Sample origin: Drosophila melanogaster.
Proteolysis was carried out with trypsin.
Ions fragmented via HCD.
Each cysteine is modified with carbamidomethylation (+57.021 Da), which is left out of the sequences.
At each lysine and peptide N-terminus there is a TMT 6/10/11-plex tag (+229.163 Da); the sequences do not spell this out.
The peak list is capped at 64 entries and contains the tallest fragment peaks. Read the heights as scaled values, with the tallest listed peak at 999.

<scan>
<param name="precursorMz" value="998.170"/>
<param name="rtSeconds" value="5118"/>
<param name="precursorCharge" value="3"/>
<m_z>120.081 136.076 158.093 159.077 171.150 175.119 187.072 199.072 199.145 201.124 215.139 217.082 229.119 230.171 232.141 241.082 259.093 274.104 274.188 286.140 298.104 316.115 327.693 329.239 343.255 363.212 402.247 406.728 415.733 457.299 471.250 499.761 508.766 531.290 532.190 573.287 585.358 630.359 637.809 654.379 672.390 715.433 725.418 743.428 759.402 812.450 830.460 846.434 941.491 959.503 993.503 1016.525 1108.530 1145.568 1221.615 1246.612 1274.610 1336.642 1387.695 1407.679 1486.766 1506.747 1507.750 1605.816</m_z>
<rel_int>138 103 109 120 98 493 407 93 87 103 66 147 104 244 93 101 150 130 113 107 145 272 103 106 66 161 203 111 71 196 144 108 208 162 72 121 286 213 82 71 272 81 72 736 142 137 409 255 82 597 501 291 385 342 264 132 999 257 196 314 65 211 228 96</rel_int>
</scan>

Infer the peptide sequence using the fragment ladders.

Precursor m/z 998.170, charge 3+, neutral mass 2991.488 Da.

Beginning at water plus a proton (19.018), read the y ions from the C-terminus:
y1 175.119: +156.101 = R
y2 274.188: +99.069 = V
y3 402.247: +128.059 = Q
y4 531.290: +129.043 = E
y5 630.359: +99.069 = V
y6 759.402: +129.043 = E
y7 846.434: +87.032 = S
y8 993.503: +147.069 = F
y9 1108.530: +115.027 = D
y10 1221.615: +113.085 = L/I
y11 1336.642: +115.027 = D
y12 1407.679: +71.037 = A
y13 1506.747: +99.068 = V
y14 1605.816: +99.069 = V
Last y -> MH+ (whole peptide): 1386.68 = a stretch that the mass alone does not identify

Starting from a proton (1.007), the b series reads from the N-terminus:
b1 329.239: +328.232 = V with the terminal +229.16
b2 457.299: +128.060 = Q
b3 585.358: +128.059 = Q
b4 672.390: +87.032 = S
b5 743.428: +71.038 = A
b6 830.460: +87.032 = S
b7 959.503: +129.043 = E
b8 1016.525: +57.022 = G
b9 1145.568: +129.043 = E
b10 1274.610: +129.042 = E
b11 1387.695: +113.085 = L/I
b12 1486.766: +99.071 = V

Result: VQQSASEGEEIVVADIDFSEVEQVR, 2991.488 Da (calculated). The ladders do not distinguish L from I.

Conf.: 99%
Peak assignments:
ion	m/z
y1	175.119
y2	274.188
y3	402.247
y4	531.290
y5	630.359
y6	759.402
y7	846.434
y8	993.503
y9	1108.530
y10	1221.615
y11	1336.642
y12	1407.679
y13	1506.747
y14	1605.816
b1	329.239
b2	457.299
b3	585.358
b4	672.390
b5	743.428
b6	830.460
b7	959.503
b8	1016.525
b9	1145.568
b10	1274.610
b11	1387.695
b12	1486.766
y1-17	158.093
b4-18	654.379
b5-18	725.418
b6-18	812.450
b7-18	941.491
a5	715.433
a10	1246.612
internal-SA	159.077
internal-VV-28	171.150
internal-EG	187.072
internal-SE-18	199.072
internal-VV	199.145
internal-DI-28	201.124
internal-SE	217.082
internal-DI	229.119
internal-EE-18	241.082
internal-EE	259.093
internal-SEG	274.104
internal-VAD	286.140
internal-EGE-18	298.104
internal-EGE	316.115
internal-EEIV	471.250
imm(F)	120.081
cleaved tag	230.171
y13+i	1507.750